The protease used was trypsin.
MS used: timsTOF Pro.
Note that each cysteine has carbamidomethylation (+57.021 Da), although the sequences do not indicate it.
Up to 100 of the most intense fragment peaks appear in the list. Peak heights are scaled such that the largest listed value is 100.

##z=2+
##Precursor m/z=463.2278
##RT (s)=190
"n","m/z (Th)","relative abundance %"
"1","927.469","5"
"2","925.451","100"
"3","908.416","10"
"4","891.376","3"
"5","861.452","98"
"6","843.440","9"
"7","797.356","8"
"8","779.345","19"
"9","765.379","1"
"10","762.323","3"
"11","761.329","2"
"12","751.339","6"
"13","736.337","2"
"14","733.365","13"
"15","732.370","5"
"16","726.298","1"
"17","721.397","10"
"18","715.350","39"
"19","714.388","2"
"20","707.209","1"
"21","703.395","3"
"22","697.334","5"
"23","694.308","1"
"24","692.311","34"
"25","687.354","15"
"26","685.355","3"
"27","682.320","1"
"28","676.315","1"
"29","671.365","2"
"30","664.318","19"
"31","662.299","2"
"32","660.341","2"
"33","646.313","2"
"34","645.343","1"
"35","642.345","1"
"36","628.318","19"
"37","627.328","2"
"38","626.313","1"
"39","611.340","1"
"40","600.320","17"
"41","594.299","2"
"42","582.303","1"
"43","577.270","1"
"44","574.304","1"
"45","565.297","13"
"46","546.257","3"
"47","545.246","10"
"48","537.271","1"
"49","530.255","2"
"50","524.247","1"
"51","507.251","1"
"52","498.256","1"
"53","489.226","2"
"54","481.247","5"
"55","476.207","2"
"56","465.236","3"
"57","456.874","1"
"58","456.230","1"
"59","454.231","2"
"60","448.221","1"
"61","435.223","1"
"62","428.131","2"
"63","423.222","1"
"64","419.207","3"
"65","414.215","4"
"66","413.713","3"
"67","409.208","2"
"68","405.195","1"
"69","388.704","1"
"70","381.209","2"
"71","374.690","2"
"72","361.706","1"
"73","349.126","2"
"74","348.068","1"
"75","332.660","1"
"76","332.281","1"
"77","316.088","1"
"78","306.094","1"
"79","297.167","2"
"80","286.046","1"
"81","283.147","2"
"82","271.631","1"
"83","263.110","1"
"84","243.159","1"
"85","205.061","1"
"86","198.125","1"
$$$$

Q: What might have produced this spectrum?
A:
  GM[Oxidation]RPSFSK (0.95)

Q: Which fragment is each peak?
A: 205.061 [b2], 283.147 [y5(2+)], 297.167 [b3-64], 381.209 [y3], 454.231 [parent-18(2+)], 481.247 [b5-64], 545.246 [b5], 565.297 [y5], 628.318 [b6-64], 664.318 [a6], 692.311 [b6], 703.395 [y6-18], 715.350 [b7-64], 721.397 [y6], 761.329 [b7-18], 762.323 [b7-17], 779.345 [b7], 925.451 [parent]

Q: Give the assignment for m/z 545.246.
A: For m/z 545.246, the assignment is b5: the first 5 residues (GMRPS), charge 1+.

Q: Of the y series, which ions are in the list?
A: y3, y5 and y6.